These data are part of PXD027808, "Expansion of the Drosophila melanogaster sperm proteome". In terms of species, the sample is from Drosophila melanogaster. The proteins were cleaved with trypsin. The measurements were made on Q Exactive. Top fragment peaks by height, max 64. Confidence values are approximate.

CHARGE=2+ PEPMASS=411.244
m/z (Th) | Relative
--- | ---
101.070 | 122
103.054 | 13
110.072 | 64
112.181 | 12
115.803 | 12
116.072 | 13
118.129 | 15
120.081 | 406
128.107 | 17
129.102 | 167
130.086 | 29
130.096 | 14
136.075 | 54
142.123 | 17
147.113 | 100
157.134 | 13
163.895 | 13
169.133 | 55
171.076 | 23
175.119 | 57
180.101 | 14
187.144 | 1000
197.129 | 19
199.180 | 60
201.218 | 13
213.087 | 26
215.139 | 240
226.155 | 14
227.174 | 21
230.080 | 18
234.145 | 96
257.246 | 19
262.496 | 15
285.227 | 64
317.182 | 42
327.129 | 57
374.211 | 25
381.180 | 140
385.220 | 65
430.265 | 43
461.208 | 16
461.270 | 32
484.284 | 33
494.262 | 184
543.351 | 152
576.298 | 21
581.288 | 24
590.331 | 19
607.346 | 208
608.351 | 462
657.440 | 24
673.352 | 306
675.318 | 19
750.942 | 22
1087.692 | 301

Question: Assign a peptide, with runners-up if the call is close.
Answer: TLLLM(+15.99)SK, probability 0.99

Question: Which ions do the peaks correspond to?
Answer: 147.113: y1 | 234.145: y2 | 381.180: y3 | 494.262: y4 | 607.346: y5 | 215.139: b2 | 129.102: y1-H2O | 130.086: y1-NH3 | 317.182: y3-CH4SO | 430.265: y4-CH4SO | 543.351: y5-CH4SO | 197.129: b2-H2O | 187.144: a2 | 199.180: int(LL-CO) | 227.174: int(LL) | 374.211: int(LLM(+15.99))

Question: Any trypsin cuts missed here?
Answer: The peptide contains none.

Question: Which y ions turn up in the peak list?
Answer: y1, y2, y3, y4 and y5.

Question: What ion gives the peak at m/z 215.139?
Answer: The signal at m/z 215.139 corresponds to b2, namely the first 2 residues (TL), charge 1+.

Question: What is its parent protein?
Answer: AT22944p (tous, Q8IHA3), residues 192 to 198.